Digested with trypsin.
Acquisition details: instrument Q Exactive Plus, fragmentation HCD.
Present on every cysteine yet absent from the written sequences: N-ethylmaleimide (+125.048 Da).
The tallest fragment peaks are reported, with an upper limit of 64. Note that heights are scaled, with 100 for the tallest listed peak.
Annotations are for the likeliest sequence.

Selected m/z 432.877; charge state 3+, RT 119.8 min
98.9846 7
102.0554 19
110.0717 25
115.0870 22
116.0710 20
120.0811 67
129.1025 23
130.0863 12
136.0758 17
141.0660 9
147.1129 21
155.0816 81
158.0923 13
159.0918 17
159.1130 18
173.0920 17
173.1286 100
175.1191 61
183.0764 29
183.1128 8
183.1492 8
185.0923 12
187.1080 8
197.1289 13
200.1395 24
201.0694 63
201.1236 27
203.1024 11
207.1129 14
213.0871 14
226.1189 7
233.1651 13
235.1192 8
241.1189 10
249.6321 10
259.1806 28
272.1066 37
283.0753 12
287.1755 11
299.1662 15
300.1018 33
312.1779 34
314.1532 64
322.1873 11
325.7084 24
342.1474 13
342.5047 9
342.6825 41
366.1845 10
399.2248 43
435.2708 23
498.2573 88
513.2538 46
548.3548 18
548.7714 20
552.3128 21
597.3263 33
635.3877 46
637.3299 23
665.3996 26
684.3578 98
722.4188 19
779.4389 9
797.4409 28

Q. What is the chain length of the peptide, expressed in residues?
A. 10 residues.

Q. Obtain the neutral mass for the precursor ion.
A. 1295.609 Da, which is the difference m/z − 1.00728 multiplied by 3.

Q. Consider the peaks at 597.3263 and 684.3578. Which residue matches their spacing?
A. Spacing 87.0315 -> serine (S), residue mass 87.0320.

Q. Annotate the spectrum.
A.
a1+ 102.0554
imm H 110.0717
y1-NH3+ 158.0923
imm W 159.0918
a2+ 173.0920
y1+ 175.1191
b2-H2O+ 183.0764
y3-NH3++ 241.1189
y3++ 249.6321
y4++ 299.1662
y2+ 312.1779
y7+++ 342.5047
y5++ 342.6825
y8+++ 366.1845
y6++ 399.2248
y3+ 498.2573
y7++ 513.2538
y8++ 548.7714
y4+ 597.3263
y5+ 684.3578
y6-H2O+ 779.4389
y6+ 797.4409

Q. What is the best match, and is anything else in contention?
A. EAACLSVWHR
Conf.: 0.99